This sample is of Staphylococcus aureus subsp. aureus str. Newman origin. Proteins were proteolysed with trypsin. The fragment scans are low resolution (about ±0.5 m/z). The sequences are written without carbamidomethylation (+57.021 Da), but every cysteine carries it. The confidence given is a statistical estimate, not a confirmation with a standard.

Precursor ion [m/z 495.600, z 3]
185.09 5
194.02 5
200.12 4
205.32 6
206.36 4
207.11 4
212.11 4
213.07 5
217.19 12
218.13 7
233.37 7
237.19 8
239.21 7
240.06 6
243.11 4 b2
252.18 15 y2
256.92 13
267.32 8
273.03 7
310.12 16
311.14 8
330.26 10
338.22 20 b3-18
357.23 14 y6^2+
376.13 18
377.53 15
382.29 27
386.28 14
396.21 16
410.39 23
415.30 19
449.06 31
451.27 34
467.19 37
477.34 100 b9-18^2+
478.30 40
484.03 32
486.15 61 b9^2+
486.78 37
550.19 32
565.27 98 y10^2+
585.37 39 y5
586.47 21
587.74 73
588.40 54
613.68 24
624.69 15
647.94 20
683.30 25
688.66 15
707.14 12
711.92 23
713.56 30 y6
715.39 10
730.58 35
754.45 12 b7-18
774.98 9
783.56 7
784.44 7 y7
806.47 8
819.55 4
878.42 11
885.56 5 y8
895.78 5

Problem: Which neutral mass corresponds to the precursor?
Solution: Multiplying (m/z − 1.00728) by 3 gives a neutral mass of 1483.778 Da.

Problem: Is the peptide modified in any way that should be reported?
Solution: Yes, the following: a heavy SILAC label on K13.

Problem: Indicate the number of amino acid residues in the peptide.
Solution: 13 amino acid residues.

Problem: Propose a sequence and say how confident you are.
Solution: EILPFTAQAFDPK[+8.0142]
Probability correct: 99%

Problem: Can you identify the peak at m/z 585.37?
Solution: The peak at m/z 585.37 is the ion y5, which here means the last 5 residues (AFDPK), charge 1+.

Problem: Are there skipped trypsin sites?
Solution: None.

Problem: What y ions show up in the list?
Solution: y2, y5, y6, y7, y8 and y10.

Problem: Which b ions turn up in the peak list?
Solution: b2 and b9.